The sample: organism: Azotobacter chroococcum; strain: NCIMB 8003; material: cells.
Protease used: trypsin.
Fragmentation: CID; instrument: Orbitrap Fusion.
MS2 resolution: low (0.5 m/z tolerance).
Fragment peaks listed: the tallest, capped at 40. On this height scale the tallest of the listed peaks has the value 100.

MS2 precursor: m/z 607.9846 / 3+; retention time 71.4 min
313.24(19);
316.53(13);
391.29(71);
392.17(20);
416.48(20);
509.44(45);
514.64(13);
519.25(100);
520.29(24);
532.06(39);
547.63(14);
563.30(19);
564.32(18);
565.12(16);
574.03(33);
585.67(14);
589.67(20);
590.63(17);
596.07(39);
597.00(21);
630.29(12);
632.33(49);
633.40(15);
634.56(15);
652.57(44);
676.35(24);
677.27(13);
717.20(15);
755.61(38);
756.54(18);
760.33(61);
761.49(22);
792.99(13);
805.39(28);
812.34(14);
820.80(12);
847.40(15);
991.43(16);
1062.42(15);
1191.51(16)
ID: AGAISYLEWAQLQSER (confidence 99%)
Modified residues: none | Elemental formula: C81H124N22O26 | Calculated mass: 1820.9057 Da | Error: +14.4 ppm | Matched intensity: 77% | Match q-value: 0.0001 | Precursor neutral mass: 1820.932 Da
Identified fragments:
519.25: y4
391.29: y3
760.33: y6
632.33: y5
509.44: y8(2+)
652.57: b12(2+)
596.07: b11(2+)
532.06: b10(2+)
755.61: y12(2+)
574.03: y9(2+)
805.39: b8
520.29: y4 isotope
676.35: b7
761.49: y6 isotope
392.17: y3 isotope
416.48: y7(2+)
313.24: b4
563.30: b6
991.43: b9
633.40: y5 isotope
1062.42: b10
847.40: y14(2+)
812.34: y13(2+)
677.27: b7 isotope
630.29: y10(2+)